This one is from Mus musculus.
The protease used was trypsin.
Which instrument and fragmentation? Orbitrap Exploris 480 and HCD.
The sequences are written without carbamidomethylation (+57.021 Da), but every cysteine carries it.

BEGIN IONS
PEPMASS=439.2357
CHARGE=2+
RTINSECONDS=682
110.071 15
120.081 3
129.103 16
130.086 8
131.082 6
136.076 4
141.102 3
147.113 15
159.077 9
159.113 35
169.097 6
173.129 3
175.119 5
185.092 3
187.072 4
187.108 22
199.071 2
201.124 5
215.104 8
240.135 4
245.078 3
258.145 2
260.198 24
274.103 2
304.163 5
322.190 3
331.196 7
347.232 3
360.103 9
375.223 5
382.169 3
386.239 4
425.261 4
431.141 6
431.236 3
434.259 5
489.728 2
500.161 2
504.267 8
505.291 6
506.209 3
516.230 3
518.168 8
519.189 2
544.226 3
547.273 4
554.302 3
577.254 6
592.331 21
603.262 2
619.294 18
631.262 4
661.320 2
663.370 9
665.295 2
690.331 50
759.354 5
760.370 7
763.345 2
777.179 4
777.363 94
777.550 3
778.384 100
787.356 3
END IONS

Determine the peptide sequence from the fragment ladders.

Precursor m/z = 439.2357, charge = 2+, neutral mass = 876.457 Da.

y ladder (C-terminus first), start = water + proton (19.018):
y1 147.113: +128.095 = K
y2 260.198: +113.085 = L/I
y3 347.232: +87.034 = S
y4 434.259: +87.027 = S
y5 505.291: +71.032 = A
y6 592.331: +87.040 = S
y7 663.370: +71.039 = A
y8 778.384: +115.014 = perhaps D
What remains between the final y ion and the whole peptide (MH+)? 99.08 = V

Together the steps give V(115.014 Da)ASASSLK, with each open stretch written as its mass. L is written for L/I.

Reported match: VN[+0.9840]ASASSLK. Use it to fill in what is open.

Gap 115.014 -> N[+0.9840] (115.027)
Its calculated mass is 876.455 Da, and the precursor gives 876.457.

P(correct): 99%
Annotation: y1-H2O 129.103, y1-NH3 130.086, y1 147.113, a2 187.108, b2 215.104, a3 258.145, y2 260.198, internal-N[+0.9840]AS 274.103, y3 347.232, y4 434.259, y5 505.291, y6 592.331, y7 663.370, y8-H2O 760.370, y8 778.384